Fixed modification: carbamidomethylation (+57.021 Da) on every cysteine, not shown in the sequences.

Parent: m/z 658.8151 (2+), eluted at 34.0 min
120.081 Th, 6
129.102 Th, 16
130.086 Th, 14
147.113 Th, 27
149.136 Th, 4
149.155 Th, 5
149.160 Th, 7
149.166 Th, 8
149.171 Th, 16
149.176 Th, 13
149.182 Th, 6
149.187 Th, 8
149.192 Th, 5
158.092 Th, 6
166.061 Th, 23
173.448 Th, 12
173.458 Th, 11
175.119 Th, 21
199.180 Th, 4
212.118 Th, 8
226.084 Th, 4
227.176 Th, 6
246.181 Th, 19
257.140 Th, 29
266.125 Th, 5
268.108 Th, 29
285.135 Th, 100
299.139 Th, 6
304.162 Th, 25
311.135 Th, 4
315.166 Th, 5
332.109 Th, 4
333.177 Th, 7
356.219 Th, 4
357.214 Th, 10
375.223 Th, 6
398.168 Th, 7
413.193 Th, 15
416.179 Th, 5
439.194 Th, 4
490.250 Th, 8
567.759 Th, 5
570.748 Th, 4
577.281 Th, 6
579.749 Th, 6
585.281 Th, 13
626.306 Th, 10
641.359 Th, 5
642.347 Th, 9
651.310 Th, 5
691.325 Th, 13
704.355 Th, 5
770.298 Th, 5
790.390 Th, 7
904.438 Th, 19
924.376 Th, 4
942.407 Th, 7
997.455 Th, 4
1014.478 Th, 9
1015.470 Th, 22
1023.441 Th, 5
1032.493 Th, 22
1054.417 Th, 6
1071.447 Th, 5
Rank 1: FHQNVNSDEVK
Posterior probability: 99%
Close rivals: none close
PTMs: none; Mass error: -0.0 ppm; Matched intensity: 56%; Bonds covered: 10 of 10; Protein: Glutamate dehydrogenase (gluD, D5RE87); Position in protein: 76-86; Neutral mass: 1315.616 Da; Stretches of unproven order: none
Explained peaks:
- y1 +K, 147.113
- y2 +V, 246.181
- y3 +E, 375.223
- y4 +D, 490.250
- y5 +S, 577.281
- y6 +N, 691.325
- y7 +V, 790.390
- y8 +N, 904.438
- y9 +Q, 1032.493
- y10++ +H, 585.281
- b2 +FH, 285.135
- b3 +Q, 413.193
- b5 +NV, 626.306
- b8 +NSD, 942.407
- b9 +E, 1071.447
- y1-H2O, 129.102
- y1-NH3, 130.086
- y3-H2O, 357.214
- y9-H2O, 1014.478
- y9-NH3, 1015.470
- b9-NH3, 1054.417
- a2, 257.140
- int(HQ), 266.125
- int(SDE), 332.109
- int(VNSD), 416.179
- imm F, 120.081

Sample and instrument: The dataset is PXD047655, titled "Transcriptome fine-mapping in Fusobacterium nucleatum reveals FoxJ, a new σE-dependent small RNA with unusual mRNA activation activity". This sample is of Fusobacterium nucleatum subsp. nucleatum ATCC 23726 origin. Recorded for this sample: strain: ATCC 23726; material: cells; genome: NZ_CP028109.1. Cleavage enzyme: trypsin. Spectra were recorded on Orbitrap Fusion using HCD fragmentation.